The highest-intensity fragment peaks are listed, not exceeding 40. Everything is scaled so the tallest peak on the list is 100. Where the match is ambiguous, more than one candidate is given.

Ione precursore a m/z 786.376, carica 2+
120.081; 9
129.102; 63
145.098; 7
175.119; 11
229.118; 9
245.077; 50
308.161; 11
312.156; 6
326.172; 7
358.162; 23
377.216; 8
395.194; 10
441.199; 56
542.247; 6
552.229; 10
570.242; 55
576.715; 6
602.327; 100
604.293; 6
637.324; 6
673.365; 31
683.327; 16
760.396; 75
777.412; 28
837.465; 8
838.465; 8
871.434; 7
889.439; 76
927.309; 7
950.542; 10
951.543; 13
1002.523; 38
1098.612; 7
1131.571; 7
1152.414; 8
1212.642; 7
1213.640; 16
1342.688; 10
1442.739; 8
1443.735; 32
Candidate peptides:
#1 [-17.0265]-QTLDELESAPQTTR 90%
Chemical formula: C65H106N18O27 | Theoretical neutral mass: 1570.7475 Da | Bond coverage: 9 of 13 | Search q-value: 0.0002
Annotation: y1+ = 175.12, int LD = 229.12, int DE = 245.08, b3-H2O+ = 308.16, b3+ = 326.17, int LDE = 358.16, y3+ = 377.22, b4+ = 441.20, a5+ = 542.25, b5-H2O+ = 552.23, b5+ = 570.24, y5+ = 602.33, y6+ = 673.37, b6+ = 683.33, y7+ = 760.40, y8-H2O+ = 871.43, y8+ = 889.44, y9+ = 1002.52, y10+ = 1131.57

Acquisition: Digestion protease: trypsin. Instrument: LTQ Orbitrap Elite; fragmentation: HCD.